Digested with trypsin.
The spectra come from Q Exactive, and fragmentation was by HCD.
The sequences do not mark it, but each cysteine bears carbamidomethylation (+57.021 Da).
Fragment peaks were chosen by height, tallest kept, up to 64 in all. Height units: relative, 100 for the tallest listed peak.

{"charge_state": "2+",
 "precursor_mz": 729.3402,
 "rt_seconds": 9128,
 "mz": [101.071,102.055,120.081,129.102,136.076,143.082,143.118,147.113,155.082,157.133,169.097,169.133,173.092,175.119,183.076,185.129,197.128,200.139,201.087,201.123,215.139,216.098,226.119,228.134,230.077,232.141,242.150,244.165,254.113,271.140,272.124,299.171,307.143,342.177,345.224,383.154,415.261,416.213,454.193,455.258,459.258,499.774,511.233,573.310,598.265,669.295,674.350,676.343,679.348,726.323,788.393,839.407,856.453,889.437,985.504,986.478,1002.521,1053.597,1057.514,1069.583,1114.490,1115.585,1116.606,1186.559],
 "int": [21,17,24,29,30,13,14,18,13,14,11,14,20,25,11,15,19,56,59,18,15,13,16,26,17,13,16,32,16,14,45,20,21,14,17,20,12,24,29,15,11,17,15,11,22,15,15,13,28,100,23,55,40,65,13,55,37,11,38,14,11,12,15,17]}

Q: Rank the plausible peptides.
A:
  EAAEAFLGASGFCK (0.99)

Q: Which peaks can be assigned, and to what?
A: 147.113 (y1) | 307.143 (y2) | 511.233 (y4) | 598.265 (y5) | 726.323 (y7) | 839.407 (y8) | 986.478 (y9) | 1057.514 (y10) | 1186.559 (y11) | 201.087 (b2) | 272.124 (b3) | 129.102 (y1-H2O) | 183.076 (b2-H2O) | 254.113 (b3-H2O) | 383.154 (b4-H2O) | 454.193 (b5-H2O) | 102.055 (a1) | 173.092 (a2) | 143.082 (internal AA) | 216.098 (internal GAS) | 242.150 (internal LGA) | 120.081 (imm. F)

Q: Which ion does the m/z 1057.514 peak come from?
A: The peak at m/z 1057.514 is assigned to y10, which represents the last 10 residues (AFLGASGFCK), charge 1+.

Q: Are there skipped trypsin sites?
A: Count: 0.